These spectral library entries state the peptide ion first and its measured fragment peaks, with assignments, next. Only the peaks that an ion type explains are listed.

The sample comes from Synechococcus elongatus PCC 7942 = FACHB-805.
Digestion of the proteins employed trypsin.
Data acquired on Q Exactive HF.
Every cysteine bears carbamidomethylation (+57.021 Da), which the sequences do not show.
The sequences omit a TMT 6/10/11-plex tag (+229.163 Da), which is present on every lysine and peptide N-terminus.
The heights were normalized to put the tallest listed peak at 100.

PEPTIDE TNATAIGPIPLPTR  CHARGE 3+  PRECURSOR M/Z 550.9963
'112.0873': 7 (R-NH3 immonium)
'155.0816': 36 (internal GP)
'158.0925': 13 (y1-NH3)
'175.1191': 66 (y1)
'183.1493': 61 (internal PI-CO)
'199.1078': 7 (internal PT)
'211.1441': 16 (internal PI)
'230.1703': 24 (whole tag)
'356.1927': 36 (y3-NH3)
'373.2194': 29 (y3)
'445.2607': 20 (b2)
'488.3042': 10 (a3)
'516.2982': 23 (b3)
'566.3293': 7 (y5-NH3)
'583.3563': 100 (y5)
'599.3350': 28 (b4-H2O)
'617.3455': 47 (b4)
'660.3885': 14 (a5)
'670.3721': 12 (b5-H2O)
'688.3827': 76 (b5)
'793.4932': 25 (y7)
'801.4664': 11 (b6)
'850.5144': 27 (y8)
'858.4884': 19 (b7)
Match confidence: 0.99

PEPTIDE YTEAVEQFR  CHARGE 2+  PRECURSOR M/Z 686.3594
'112.0874': 9 (R-NH3 immonium)
'120.0811': 23 (F immonium)
'136.0759': 18 (Y immonium)
'158.0925': 20 (y1-NH3)
'175.1191': 54 (y1)
'230.1703': 100 (whole tag)
'305.1609': 10 (y2-NH3)
'365.2387': 9 (a1)
'393.2335': 11 (b1)
'450.2456': 12 (y3)
'623.3238': 18 (b3)
'694.3613': 30 (b4)
'749.3943': 10 (y6)
'793.4295': 18 (b5)
'922.4716': 11 (b6)
'979.4847': 10 (y8)
Match confidence: 0.99

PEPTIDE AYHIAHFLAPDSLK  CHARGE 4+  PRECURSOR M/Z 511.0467
'110.0717': 55 (H immonium)
'120.0811': 31 (F immonium)
'136.0758': 100 (Y immonium)
'230.1703': 69 (whole tag)
'376.2757': 81 (y1)
'461.7584': 46 (b6^2)
'489.3600': 14 (y2)
'535.2927': 26 (b7^2)
'576.3918': 19 (y3)
'601.3297': 28 (b3)
'714.4136': 19 (b4)
'785.4506': 39 (b5)
Match confidence: 0.99

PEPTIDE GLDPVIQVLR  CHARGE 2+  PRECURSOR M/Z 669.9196
'112.0874': 5 (R-NH3 immonium)
'158.0925': 10 (y1-NH3)
'169.1337': 5 (internal PV-CO)
'175.1191': 49 (y1)
'197.1286': 9 (internal PV)
'230.1703': 48 (whole tag)
'242.1498': 9 (internal IQ)
'271.1768': 9 (y2-NH3)
'287.1917': 14 (b1)
'288.2032': 11 (y2)
'310.2125': 5 (internal PVI)
'341.2184': 6 (internal VIQ)
'372.2809': 9 (a2)
'400.2758': 11 (b2)
'438.2711': 10 (internal PVIQ)
'515.3030': 70 (b3)
'537.3400': 6 (internal PVIQV)
'612.3552': 9 (b4)
'683.4299': 7 (a5)
'711.4238': 31 (b5)
'807.5097': 5 (y7-NH3)
'824.5370': 100 (y7)
'952.5689': 9 (b7)
Match confidence: 0.99

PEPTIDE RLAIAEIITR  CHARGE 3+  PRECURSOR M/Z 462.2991
'112.0874': 16 (R-NH3 immonium)
'158.0926': 29 (y1-NH3)
'175.1192': 99 (y1)
'193.6396': 31 (b1^2)
'201.0871': 16 (internal AE)
'215.1391': 17 (internal IT)
'230.1704': 37 (whole tag)
'259.1403': 30 (y2-NH3)
'276.1667': 23 (y2)
'285.7000': 25 (b3^2)
'314.1711': 14 (internal IAE)
'369.2451': 22 (b5-NH3^2)
'377.7606': 18 (b5^2)
'389.2508': 37 (y3)
'442.2819': 100 (b6^2)
'482.3291': 44 (b2-NH3)
'498.8242': 30 (b7^2)
'502.3349': 47 (y4)
'553.3663': 71 (b3-NH3)
'605.8849': 11 (b9^2)
'631.3774': 33 (y5)
'666.4504': 22 (b4-NH3)
'702.4145': 48 (y6)
'737.4871': 12 (b5-NH3)
'855.5615': 12 (a6)
'883.5565': 44 (b6)
'996.6411': 12 (b7)
Match confidence: 0.99